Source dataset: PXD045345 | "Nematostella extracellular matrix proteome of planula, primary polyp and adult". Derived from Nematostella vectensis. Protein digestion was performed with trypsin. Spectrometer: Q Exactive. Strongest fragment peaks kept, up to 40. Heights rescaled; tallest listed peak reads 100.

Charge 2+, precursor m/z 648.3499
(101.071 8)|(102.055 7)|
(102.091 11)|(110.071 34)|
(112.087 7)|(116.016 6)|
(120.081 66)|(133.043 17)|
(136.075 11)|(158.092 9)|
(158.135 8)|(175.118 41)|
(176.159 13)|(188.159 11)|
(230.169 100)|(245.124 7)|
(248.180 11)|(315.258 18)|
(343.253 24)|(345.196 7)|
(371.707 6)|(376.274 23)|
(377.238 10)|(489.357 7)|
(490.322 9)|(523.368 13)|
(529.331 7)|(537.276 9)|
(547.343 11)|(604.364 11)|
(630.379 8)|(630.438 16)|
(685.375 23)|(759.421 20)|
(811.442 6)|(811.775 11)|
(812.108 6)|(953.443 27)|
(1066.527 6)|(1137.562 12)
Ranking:
1) (tmt)-IWTEFQSR | 99%
Calculated mass: 1294.6873 Da
Mass error: -1.6 ppm
Explained intensity: 54%
Protein match: long-chain-fatty-acid--CoA ligase (NEMVEDRAFT_v1g98096, A7RYU2)
Protein positions: 366-373
Species: Nematostella vectensis
Precursor neutral mass: 1294.685 Da
Order not fixed by the main ion series: F5-S7
Peak identities: Q immonium = 101.07, E immonium = 102.06, R-NH3 immonium = 112.09, F immonium = 120.08, y1-NH3+ = 158.09, y1+ = 175.12, tag ion = 230.17, y2-NH3+ = 245.12, a1+ = 315.26, b1+ = 343.25, b2+ = 529.33, y4+ = 537.28, b3+ = 630.38, b4+ = 759.42, y7+ = 953.44